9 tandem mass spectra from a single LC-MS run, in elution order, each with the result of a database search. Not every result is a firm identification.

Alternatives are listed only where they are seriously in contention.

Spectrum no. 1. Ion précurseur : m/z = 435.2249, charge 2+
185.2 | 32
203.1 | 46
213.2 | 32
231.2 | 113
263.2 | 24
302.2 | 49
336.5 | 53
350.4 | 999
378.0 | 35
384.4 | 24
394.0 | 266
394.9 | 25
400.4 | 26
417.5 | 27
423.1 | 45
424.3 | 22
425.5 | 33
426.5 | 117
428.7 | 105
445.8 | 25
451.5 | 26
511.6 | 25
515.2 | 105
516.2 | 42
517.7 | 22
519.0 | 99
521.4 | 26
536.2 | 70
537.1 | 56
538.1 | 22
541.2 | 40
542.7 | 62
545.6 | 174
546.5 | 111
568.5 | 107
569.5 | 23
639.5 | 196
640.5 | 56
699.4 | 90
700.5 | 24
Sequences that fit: no confident match

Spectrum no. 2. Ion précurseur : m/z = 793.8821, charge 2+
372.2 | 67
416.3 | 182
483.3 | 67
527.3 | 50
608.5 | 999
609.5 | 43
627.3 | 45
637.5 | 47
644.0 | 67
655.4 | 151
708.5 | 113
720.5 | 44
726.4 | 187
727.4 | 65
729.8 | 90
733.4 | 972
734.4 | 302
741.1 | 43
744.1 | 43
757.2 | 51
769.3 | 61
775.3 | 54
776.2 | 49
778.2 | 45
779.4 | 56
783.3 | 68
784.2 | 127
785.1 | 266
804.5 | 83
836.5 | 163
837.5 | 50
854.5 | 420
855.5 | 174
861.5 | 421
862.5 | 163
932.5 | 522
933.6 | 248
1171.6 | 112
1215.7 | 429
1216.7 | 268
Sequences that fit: no confident match

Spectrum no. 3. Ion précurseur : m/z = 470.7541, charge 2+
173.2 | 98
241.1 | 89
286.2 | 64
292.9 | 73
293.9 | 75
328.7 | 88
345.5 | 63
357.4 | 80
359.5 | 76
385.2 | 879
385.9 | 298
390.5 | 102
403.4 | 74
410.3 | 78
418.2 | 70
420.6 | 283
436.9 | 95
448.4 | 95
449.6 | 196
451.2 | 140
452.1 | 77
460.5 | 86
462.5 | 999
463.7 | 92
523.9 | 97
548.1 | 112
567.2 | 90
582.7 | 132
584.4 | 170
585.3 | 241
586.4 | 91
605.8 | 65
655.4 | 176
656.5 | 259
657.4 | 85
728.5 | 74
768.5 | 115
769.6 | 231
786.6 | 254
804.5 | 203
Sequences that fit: no confident match

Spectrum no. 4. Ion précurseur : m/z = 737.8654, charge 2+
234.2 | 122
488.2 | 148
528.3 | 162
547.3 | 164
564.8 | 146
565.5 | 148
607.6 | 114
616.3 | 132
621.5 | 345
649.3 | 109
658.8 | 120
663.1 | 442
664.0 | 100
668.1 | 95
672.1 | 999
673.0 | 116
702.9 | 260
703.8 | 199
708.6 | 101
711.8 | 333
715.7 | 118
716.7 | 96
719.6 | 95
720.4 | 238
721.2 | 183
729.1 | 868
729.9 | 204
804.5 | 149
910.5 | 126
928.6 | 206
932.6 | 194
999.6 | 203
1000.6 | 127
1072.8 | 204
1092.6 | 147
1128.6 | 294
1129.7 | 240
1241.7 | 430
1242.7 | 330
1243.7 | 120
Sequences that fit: no peptide assigned

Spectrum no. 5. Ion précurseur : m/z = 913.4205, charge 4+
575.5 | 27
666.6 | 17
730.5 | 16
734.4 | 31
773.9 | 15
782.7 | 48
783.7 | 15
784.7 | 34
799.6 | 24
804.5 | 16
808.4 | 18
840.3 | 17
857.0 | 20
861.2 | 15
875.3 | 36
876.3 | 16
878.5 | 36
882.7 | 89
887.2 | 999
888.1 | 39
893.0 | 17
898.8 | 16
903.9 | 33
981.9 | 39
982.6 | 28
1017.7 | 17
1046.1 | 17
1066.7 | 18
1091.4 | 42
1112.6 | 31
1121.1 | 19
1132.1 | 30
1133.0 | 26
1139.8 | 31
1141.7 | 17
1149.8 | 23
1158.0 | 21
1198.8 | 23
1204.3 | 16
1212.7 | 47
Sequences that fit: unassigned

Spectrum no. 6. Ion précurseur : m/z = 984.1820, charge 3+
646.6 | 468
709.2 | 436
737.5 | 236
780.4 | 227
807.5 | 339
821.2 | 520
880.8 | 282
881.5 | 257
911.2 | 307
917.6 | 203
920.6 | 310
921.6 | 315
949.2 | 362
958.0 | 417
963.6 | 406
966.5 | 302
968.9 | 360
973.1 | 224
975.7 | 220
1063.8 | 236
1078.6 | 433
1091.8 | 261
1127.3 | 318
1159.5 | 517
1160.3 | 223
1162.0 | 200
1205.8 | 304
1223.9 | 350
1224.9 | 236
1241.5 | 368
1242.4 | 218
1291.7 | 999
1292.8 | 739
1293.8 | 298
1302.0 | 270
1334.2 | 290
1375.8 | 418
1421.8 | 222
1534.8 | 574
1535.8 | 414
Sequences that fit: none found

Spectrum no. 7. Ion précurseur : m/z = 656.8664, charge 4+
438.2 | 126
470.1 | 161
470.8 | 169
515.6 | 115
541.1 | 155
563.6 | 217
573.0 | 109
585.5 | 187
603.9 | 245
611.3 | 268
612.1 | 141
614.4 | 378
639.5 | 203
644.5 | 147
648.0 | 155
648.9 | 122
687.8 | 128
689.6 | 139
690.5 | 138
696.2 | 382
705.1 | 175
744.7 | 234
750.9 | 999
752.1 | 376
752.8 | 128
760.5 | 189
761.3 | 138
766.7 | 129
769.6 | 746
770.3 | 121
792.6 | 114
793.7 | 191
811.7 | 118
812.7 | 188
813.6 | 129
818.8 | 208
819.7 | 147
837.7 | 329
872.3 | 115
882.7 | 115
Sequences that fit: unidentified

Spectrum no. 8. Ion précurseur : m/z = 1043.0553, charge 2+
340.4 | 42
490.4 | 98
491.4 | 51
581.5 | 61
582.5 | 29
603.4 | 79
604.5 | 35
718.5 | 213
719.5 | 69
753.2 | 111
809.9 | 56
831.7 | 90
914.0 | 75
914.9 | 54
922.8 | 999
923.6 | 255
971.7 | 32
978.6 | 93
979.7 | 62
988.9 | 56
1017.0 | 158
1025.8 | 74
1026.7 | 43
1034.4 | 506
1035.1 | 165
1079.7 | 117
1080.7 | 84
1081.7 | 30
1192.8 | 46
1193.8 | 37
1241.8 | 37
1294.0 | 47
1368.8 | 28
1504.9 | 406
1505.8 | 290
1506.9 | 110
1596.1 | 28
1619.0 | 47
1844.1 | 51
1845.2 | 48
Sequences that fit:
1. QLPELPNTLTFIDISNNR | confident, 99%
Annotation: {"y4": 490.4, "y5": 603.4, "y6": 718.5, "y7": 831.7, "y8": 978.6, "y9": 1079.7, "y10": 1192.8, "y11": 1294.0, "y13": 1504.9, "y13++": 753.2, "y16": 1844.1, "y16++": 922.8, "b5": 581.5, "b14": 1596.1, "p-H2O++": 1034.4, "b5 isotope": 582.5, "y5 isotope": 604.5, "y6 isotope": 719.5, "y8 isotope": 979.7, "y9 isotope": 1080.7, "y10 isotope": 1193.8, "y13 isotope": 1505.8, "y16 isotope": 1845.2}

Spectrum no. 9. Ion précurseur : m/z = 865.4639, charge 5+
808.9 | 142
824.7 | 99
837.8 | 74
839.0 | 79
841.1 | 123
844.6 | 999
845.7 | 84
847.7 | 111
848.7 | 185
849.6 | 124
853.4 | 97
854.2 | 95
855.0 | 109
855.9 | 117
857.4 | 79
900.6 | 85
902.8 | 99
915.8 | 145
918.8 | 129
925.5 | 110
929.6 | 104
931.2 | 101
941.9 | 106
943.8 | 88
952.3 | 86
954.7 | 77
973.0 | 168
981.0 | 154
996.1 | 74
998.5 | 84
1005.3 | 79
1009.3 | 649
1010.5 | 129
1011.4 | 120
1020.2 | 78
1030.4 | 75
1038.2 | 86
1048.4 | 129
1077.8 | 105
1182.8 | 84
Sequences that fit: no peptide assigned

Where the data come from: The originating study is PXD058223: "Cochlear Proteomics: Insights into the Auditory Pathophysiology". Origin (species): Mus musculus. Cochlear proteomes of adult mice with normal hearing and with noise-induced hearing loss (after 130 dB SPL white noise) were compared, with neonatal mice as a third group. The aim was to find proteins and pathways linked to hearing loss and regeneration. Sample details: strain: BALB/c; material: cochlea. Enzyme: trypsin. Tandem mass spectra were obtained on LTQ Orbitrap Velos by means of CID fragmentation. Fragment masses are of low resolution, good to about 0.5 m/z.